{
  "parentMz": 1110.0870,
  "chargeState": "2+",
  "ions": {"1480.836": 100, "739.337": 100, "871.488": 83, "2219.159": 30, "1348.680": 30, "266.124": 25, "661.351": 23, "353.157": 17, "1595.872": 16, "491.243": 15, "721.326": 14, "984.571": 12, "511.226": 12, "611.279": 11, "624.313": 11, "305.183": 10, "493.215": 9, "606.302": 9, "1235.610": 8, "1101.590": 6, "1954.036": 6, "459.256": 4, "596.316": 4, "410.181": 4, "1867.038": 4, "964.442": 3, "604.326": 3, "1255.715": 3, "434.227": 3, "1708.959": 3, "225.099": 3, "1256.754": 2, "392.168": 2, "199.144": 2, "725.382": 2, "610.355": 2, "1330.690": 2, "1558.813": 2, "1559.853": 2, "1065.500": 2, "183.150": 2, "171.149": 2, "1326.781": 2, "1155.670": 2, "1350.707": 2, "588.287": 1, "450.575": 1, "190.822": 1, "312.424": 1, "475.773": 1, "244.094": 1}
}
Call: AGHSGTLDPGATGLLPIGLGEGTK, 0.99
Mass error: +0.0 ppm; Matched intensity: 94%; Bond coverage: 16 of 23; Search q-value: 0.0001; Taxon: Nitrososphaera viennensis; Precursor neutral mass: 2218.159 Da; Residues the ladder does not order: A1-H3, P9-G10, G13-L14, P16-I17, G22-K24
Explained peaks: y16 1480.836, b8 739.337, y9 871.488, precursor 2219.159, b15 1348.680, b3 266.124, y7 661.351, b4 353.157, y17 1595.872, y5 491.243, b8-H2O 721.326, y10 984.571, b6 511.226, b7 624.313, y3 305.183, b6-H2O 493.215, b7-H2O 606.302, b14 1235.610, precursor-NH3(2+) 1101.590, y21 1954.036, a7 596.316, b5 410.181, y20 1867.038, b11 964.442, y6 604.326, y13 1255.715, y4 434.227, y18 1708.959, internal HS 225.099, b5-H2O 392.168, b15-H2O 1330.690, b17 1558.813, b12 1065.500, y14 1326.781, internal GEG 244.094

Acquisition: The sample under study is from Nitrososphaera viennensis EN76. Conditions of this sample: strain: EN76; material: cells; treatment: copper limitation (TETA chelator); time: 13 days; extract: TRIzol protein extract. Protein cleavage by trypsin. Instrument: Q Exactive Plus. Charge deconvolution was applied to those fragments whose charge was readable.